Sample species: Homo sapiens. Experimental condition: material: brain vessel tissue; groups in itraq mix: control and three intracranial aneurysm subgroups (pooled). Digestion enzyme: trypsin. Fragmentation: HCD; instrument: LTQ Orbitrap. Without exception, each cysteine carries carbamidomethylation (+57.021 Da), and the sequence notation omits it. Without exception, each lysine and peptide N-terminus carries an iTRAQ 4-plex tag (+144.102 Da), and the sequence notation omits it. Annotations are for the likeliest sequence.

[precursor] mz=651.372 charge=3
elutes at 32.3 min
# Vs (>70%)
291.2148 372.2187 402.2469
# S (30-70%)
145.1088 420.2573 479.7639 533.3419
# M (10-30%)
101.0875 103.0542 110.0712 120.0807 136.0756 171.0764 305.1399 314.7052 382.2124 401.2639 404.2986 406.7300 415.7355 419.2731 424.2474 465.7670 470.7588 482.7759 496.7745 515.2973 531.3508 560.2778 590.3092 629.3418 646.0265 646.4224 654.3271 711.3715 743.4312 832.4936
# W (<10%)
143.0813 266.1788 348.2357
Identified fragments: y1 +K (291.21) | y2 +Q (419.27) | b1 +C (305.14) | b6++ (496.77) | y2-H2O (401.26) | y2-NH3 (402.25) | whole tag (145.11)
Peptide candidates:
  CVQSTKPSLMIQK, 90%
Mods: only the fixed ones; Explained intensity: 27%; Backbone bonds with an ion: 4 of 12; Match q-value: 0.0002; Protein: Apolipoprotein B-100 (APOB, P04114); Location: 513-525; Measured neutral mass: 1951.094 Da; Stretches of unproven order: V2-K6, P7-I11